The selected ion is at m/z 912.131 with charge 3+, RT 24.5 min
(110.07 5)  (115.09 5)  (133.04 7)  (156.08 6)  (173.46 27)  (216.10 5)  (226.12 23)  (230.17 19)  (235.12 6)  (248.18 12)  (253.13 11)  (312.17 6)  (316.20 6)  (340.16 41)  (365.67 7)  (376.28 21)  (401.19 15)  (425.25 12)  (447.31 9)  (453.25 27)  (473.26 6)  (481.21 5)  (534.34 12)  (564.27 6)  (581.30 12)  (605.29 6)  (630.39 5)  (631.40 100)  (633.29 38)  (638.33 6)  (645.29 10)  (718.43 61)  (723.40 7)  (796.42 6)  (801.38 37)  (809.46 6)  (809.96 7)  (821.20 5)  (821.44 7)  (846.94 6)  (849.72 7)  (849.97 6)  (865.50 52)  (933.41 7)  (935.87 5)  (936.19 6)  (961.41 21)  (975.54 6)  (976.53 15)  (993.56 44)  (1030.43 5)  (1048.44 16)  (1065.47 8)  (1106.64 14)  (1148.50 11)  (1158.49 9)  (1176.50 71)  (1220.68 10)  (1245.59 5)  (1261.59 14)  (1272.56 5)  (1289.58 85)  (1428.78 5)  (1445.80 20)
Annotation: 376.28 is y1 | 447.31 is y2 | 534.34 is y3 | 631.40 is y4 | 316.20 is y4 2+ | 718.43 is y5 | 865.50 is y6 | 993.56 is y7 | 1106.64 is y8 | 1220.68 is y9 | 1445.80 is y11 | 723.40 is y11 2+ | 473.26 is b2 | 633.29 is b3 | 801.38 is b5 | 961.41 is b6 | 1048.44 is b7 | 1176.50 is b8 | 1289.58 is b9 | 975.54 is y7-H2O | 976.53 is y7-NH3 | 1428.78 is y11-NH3 | 1030.43 is b7-H2O | 1158.49 is b8-H2O | 1272.56 is b9-NH3 | 605.29 is a3 | 933.41 is a6 | 1148.50 is a8 | 1261.59 is a9 | 216.10 is internal-SQ | 226.12 is internal-PQ | 340.16 is internal-PQN | 453.25 is internal-LPQN | 581.30 is internal-PQNIQ | 133.04 is imm C(cam) | 230.17 is cleaved tag
Sequence: (+229.16)-ENC(+57.02)PAC(+57.02)SQLPQNIQFSPSAK(+229.16) (confidence 0.99)
Cleavages seen: 16 of 19 | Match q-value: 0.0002 | Source protein: NEDD8-activating enzyme E1 catalytic subunit (UBA3, Q8TBC4) | Species: Homo sapiens | Order not shown by the fragments: E1-N2, P4-A5, P10-Q11

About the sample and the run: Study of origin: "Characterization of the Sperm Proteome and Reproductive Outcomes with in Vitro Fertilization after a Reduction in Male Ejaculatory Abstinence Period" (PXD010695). The sample analysed here came from Homo sapiens. Sample conditions: material: sperm from semen; clinical group: normal. The sample was digested using trypsin. Instrument = Orbitrap Fusion; fragmentation = HCD.